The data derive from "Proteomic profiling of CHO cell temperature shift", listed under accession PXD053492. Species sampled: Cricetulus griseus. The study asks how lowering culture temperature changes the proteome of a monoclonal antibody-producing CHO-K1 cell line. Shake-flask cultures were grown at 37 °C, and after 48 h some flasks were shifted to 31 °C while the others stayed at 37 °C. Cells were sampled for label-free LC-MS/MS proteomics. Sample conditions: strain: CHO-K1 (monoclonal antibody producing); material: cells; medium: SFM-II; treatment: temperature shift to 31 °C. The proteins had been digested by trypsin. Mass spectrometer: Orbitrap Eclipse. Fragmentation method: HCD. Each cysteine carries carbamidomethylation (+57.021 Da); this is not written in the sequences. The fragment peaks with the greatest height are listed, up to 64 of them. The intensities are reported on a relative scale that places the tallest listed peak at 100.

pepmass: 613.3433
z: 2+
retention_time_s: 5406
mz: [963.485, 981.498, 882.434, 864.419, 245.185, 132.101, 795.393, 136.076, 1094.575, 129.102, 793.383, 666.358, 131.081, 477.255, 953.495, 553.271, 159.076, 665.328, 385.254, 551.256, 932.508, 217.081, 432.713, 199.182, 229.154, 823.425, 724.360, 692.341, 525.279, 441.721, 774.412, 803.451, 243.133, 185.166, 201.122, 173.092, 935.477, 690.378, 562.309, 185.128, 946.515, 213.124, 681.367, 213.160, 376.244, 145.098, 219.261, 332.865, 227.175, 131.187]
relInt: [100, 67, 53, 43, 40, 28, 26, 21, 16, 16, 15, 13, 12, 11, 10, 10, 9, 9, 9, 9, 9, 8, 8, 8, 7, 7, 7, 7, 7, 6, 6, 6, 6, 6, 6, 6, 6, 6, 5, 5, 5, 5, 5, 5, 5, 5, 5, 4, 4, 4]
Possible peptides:
* SALSGHLESVIL (confidence 99%)
Mods: none | Monoisotopic mass: 1224.6714 Da | Precursor mass error: +0.5 ppm | Bond coverage: 7 of 11 | Peptide ends: one end was not made by the enzyme
Ion assignments: 963.485 = b10-H2O, 981.498 = b10, 882.434 = b9, 864.419 = b9-H2O, 245.185 = y2, 132.101 = y1, 795.393 = b8, 1094.575 = b11, 666.358 = b7, 131.081 = a2, 553.271 = b6, 159.076 = b2, 217.081 = internal-ES, 432.713 = b9-H2O²⁺, 525.279 = a6, 441.721 = b9²⁺, 243.133 = internal-LE, 185.166 = internal-VI-CO, 201.122 = internal-LS, 185.128 = internal-AL, 213.160 = internal-VI, 227.175 = y2-H2O